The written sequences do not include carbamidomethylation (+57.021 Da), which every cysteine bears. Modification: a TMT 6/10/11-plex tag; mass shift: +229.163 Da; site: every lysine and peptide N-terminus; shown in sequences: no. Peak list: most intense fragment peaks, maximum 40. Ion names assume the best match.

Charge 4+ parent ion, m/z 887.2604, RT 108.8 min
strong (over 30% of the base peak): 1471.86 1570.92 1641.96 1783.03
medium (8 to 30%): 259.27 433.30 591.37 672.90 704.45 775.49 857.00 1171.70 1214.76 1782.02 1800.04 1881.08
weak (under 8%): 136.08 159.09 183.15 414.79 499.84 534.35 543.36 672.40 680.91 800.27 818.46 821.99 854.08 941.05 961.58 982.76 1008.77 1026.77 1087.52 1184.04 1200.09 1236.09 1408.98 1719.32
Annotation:
433.30  y2 +GK
534.35  y3 +T
591.37  y4 +G
704.45  y5 +I
775.49  y6 +A
961.58  y7 +W
1171.70  y9 +PI
414.79  b4^2+
499.84  b6^2+ +GL
543.36  b7^2+ +S
1214.76  b8 +E
672.40  b9^2+ +E
1471.86  b10 +Q
1570.92  b11 +V
1641.96  b12 +A
857.00  b13^2+ +A
1800.04  b14 +S
1782.02  b14-H2O
1881.08  b15-H2O
941.05  b15-H2O^2+
136.08  imm. Y
159.09  imm. W
1783.03  b14-H2O iso1
Candidate: KGLAGLSEEQVAASVIAYEPIWAIGTGK
Conf.: 99%
Calculated mass: 3545.0114 Da; Precursor error: +0.3 ppm; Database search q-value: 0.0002; Protein: Triosephosphate isomerase (tpiA, P27876); Residues: 149-176; Taxon: Bacillus subtilis; Stretches of unproven order: K1-A4, G5-L6, V15-E19, P20-I21, G27-K28

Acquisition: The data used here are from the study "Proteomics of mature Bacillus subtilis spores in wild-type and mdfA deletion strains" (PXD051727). The sample material stems from Bacillus subtilis PY79. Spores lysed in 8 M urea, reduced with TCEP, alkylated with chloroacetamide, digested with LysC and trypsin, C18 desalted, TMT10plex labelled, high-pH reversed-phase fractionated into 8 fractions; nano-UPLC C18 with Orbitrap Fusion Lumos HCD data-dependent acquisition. Experimental condition: strain: PY79; material: mature spores; extract: high pH reversed-phase peptide fraction; fraction: 7. Enzyme used for proteolysis: trypsin.